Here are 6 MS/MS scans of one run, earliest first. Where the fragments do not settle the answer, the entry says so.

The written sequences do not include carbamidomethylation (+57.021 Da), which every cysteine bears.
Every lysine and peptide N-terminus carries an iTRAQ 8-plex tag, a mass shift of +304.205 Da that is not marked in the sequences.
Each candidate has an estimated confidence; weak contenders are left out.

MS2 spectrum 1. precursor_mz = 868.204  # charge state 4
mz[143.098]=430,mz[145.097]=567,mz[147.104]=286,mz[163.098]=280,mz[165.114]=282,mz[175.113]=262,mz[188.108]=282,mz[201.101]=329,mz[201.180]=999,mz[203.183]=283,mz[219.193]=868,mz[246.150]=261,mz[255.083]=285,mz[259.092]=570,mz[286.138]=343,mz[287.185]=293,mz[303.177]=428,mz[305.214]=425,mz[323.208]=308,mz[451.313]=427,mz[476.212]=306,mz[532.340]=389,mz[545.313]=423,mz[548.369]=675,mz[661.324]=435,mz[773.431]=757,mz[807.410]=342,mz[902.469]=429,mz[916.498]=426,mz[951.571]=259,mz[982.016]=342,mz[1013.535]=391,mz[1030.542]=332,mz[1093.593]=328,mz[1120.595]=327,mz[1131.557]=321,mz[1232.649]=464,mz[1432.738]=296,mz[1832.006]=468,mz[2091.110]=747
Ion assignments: 303.177 [y2 +QR], 545.313 [y4 +EI], 773.431 [y6 +LD], 902.469 [y7 +E], 1030.542 [y8 +Q], 1131.557 [y9 +T], 1832.006 [b8], 916.498 [b8^2], 982.016 [b9^2 +M], 2091.110 [b10 +Q], 305.214 [cleaved tag]
Best match: KKDSDDDDMQFTTQELDEIQR 0.90

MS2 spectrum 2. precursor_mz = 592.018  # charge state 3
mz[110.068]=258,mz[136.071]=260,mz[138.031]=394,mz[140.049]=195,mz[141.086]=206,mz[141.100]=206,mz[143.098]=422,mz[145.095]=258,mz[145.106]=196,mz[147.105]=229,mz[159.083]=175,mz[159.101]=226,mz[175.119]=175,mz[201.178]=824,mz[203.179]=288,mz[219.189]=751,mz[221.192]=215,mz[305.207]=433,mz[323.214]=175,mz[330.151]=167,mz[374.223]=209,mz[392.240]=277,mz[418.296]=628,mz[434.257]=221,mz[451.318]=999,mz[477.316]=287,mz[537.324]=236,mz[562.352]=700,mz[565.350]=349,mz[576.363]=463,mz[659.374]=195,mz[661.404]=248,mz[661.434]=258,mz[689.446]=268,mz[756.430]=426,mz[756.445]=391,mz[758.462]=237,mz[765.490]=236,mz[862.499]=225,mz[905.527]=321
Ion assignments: 451.318 [y1 +K], 565.350 [y2 +N], 765.490 [y4 +SI], 392.240 [b1 +S], 562.352 [b3 +IG], 862.499 [b6 +VSN]
Best match: SIGVSNFSINK 0.70

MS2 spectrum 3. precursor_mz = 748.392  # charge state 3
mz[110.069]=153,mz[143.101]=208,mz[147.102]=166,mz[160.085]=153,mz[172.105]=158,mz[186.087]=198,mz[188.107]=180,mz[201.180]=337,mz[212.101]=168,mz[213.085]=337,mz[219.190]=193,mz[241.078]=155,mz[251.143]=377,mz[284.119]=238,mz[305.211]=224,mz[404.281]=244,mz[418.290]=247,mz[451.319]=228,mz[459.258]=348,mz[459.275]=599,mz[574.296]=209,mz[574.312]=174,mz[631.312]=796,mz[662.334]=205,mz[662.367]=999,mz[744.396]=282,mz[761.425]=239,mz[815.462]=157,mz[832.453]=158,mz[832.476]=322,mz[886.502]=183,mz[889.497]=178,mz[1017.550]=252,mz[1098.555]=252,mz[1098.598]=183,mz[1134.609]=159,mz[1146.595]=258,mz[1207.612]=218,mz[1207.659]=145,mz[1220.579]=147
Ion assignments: 459.275 [y5], 418.290 [b1 +L], 662.367 [b3 +ED], 761.425 [b4 +V], 832.476 [b5 +A], 889.497 [b6 +G], 1017.550 [b7 +Q], 1146.595 [b8 +E], 305.211 [cleaved tag]
Best match: LEDVAGQEPDAALGNGGLGR 0.90

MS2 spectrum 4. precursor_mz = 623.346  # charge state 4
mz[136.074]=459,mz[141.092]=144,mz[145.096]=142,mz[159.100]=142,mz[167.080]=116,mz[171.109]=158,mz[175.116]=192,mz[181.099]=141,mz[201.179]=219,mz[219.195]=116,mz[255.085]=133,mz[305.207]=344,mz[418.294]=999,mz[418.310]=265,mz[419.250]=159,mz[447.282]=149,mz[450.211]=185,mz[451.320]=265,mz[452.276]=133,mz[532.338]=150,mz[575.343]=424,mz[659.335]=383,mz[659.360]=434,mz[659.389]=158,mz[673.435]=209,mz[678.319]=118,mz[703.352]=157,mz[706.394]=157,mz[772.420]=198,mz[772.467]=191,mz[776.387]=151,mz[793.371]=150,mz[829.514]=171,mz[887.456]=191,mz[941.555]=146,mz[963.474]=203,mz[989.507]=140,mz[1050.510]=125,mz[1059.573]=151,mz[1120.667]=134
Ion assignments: 175.116 [y1 +R], 659.335 [y6], 772.420 [y7 +L], 887.456 [y8 +D], 418.294 [b1 +I], 772.467 [b5], 829.514 [b6 +G], 136.074 [immonium Y], 305.207 [cleaved tag]
Best match: IPSAVGYQPTLATDLGGLQER 0.90

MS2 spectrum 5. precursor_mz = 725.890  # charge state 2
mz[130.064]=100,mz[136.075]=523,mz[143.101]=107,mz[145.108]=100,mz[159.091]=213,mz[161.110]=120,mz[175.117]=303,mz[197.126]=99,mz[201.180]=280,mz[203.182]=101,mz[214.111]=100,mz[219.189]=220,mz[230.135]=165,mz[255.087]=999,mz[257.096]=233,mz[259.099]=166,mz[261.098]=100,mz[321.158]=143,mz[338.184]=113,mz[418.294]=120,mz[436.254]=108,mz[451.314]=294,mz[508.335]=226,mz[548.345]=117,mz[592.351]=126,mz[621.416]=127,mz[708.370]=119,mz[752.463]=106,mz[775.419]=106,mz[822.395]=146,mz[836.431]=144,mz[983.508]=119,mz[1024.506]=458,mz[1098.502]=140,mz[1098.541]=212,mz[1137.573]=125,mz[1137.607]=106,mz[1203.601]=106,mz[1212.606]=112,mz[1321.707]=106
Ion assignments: 175.117 [y1 +R], 338.184 [y2 +Y], 708.370 [y5 +QEI], 836.431 [y6 +Q], 983.508 [y7 +F], 321.158 [y2-NH3], 136.075 [immonium Y]
Best match: YFQQEIYR 0.85

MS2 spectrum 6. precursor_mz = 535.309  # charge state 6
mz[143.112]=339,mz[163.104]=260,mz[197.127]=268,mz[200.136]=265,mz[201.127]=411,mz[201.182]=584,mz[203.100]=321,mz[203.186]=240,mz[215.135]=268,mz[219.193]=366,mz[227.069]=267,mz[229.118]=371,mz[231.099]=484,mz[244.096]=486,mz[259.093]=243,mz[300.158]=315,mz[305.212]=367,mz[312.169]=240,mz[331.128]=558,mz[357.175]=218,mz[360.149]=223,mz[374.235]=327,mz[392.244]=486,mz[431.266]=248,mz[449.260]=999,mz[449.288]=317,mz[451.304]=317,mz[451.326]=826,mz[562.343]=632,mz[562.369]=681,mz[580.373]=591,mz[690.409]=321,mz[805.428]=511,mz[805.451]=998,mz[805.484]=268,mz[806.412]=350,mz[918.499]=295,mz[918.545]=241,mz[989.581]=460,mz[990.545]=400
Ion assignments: 451.326 [y1 +K], 392.244 [b1 +S], 449.260 [b2 +G], 562.343 [b3 +L], 690.409 [b4 +Q], 805.428 [b5 +D], 918.499 [b6 +L], 357.175 [internal LQD], 305.212 [cleaved tag]
Best match: SGLQDLAVLTGGDLITEELGLNLEK 0.90

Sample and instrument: The sample comes from Arachis hypogaea. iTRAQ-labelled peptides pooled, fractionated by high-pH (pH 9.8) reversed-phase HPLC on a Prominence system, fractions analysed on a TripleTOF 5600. Sample conditions: run type: fraction series; material: shell; extract: high-pH reversed-phase peptide fraction; itraq channels: mixed treatment conditions. The digest was prepared with trypsin. The instrument in this experiment was TripleTOF 5600.